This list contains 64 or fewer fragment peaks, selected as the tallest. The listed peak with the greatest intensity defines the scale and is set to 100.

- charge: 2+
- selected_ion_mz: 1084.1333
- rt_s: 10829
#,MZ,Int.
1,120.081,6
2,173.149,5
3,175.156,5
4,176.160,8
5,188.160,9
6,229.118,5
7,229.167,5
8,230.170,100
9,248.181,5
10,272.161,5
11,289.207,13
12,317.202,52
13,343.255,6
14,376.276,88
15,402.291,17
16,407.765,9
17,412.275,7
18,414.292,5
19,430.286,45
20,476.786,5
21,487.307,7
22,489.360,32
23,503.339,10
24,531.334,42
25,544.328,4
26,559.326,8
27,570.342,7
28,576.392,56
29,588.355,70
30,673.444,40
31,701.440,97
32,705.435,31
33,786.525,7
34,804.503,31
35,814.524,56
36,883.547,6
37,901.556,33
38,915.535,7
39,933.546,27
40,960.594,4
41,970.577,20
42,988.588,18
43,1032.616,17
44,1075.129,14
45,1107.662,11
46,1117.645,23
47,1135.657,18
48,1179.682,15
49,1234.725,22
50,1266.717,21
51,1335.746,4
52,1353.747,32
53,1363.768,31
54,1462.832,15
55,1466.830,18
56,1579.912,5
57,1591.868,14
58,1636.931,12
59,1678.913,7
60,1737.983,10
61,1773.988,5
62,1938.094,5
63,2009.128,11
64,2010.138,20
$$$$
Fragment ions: 120.081 = immonium F; 229.118 = int(VE); 230.170 = intact tag; 272.161 = int(LTG); 289.207 = a1; 317.202 = b1; 376.276 = y1; 402.291 = a2; 412.275 = b2-H2O; 430.286 = b2; 489.360 = y2; 503.339 = a3; 531.334 = b3; 570.342 = b4-H2O; 576.392 = y3; 588.355 = b4; 673.444 = a5; 701.440 = b5; 705.435 = y4; 786.525 = a6; 804.503 = y5; 814.524 = b6; 883.547 = b7-H2O; 901.556 = b7; 915.535 = y6-H2O; 933.546 = y6; 960.594 = a8; 970.577 = b8-H2O; 988.588 = b8; 1032.616 = y7; 1075.129 = precursor-H2O++; 1107.662 = a9; 1117.645 = b9-H2O; 1135.657 = b9; 1179.682 = y8; 1234.725 = b10; 1266.717 = y9; 1335.746 = y10-H2O; 1353.747 = y10; 1363.768 = b11; 1462.832 = b12; 1466.830 = y11; 1579.912 = y12; 1591.868 = b13; 1636.931 = y13; 1678.913 = b14; 1737.983 = y14; 1773.988 = b15-H2O
Assignment: (tmt)-SLTGLLSSFVEVESIK(tmt), probability 0.99
Modifications: a TMT 6/10/11-plex tag on the N-terminus and a TMT 6/10/11-plex tag on K16 | Formula: C93[13C]8H169N19[15N]2O30 | Theoretical neutral mass: 2166.2553 Da | Precursor error: -1.5 ppm | Bonds covered: 15 of 15 | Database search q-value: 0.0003 | Protein match: E3 ubiquitin-protein ligase UBR4 (UBR4, Q5T4S7) | Protein's organism: Homo sapiens | Order taken from the database: none

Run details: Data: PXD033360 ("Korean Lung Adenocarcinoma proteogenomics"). The sample was sourced from Homo sapiens. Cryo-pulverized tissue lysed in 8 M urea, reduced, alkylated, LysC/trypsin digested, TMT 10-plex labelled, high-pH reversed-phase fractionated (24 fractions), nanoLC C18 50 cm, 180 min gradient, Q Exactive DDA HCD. Recorded for this sample: material: lung tissue; clinical group: never-smoker lung adenocarcinoma without EGFR or ALK alteration; extract: tryptic peptides, high-pH reversed-phase fraction, global proteome; fraction: 23. enzyme=trypsin. Data were collected with HCD fragmentation on Q Exactive.